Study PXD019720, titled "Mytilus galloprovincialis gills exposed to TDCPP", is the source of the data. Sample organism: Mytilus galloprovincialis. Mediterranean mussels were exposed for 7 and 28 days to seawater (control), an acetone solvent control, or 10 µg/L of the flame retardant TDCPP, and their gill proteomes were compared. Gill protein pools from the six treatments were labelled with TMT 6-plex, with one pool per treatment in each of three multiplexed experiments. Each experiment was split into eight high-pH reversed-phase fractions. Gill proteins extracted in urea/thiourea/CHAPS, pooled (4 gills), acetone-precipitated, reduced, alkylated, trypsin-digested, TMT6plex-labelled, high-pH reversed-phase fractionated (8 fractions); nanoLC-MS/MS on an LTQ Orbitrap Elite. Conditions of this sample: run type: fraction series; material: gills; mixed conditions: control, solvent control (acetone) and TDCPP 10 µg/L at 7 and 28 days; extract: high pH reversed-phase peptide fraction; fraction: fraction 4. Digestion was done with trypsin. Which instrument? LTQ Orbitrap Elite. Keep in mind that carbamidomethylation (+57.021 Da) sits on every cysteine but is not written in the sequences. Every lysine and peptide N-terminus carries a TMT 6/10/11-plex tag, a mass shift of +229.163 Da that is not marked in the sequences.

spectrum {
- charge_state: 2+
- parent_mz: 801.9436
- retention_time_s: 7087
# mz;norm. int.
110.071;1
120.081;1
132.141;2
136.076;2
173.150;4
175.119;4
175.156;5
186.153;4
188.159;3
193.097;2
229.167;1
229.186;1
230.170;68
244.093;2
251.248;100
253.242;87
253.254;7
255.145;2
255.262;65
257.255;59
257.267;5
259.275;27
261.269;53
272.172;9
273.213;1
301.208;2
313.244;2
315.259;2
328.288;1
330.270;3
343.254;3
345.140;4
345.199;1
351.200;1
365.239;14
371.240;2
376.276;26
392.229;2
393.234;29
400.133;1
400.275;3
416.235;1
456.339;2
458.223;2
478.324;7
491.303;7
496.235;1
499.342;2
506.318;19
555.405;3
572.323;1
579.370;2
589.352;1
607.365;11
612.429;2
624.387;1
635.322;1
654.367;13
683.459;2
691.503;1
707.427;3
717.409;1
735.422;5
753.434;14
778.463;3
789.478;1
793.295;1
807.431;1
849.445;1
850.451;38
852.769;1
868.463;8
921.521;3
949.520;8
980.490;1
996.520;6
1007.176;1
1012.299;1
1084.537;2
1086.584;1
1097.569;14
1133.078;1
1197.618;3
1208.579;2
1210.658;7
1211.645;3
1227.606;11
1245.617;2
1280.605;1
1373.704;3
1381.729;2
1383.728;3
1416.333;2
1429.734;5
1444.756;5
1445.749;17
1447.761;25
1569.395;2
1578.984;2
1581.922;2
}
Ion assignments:
mz,ion
376.276,y1 +K
491.303,y2 +D
654.367,y3 +Y
753.434,y4 +V
868.463,y5 +D
996.520,y6 +Q
1097.569,y7 +T
1210.658,y8 +L
393.234,b1 +Y
506.318,b2 +L
607.365,b3 +T
735.422,b4 +Q
850.451,b5 +D
949.520,b6 +V
1227.606,b8 +YD
589.352,b3-H2O
717.409,b4-H2O
365.239,a1
478.324,a2
579.370,a3
707.427,a4
921.521,a6
345.140,int. TQD
458.223,int. LTQD
136.076,imm. Y
230.170,whole tag
Call: YLTQDVYDK (near certain, 98%)
Monoisotopic mass: 1601.8707 Da
Error: +1.2 ppm
Share of listed intensity explained: 36%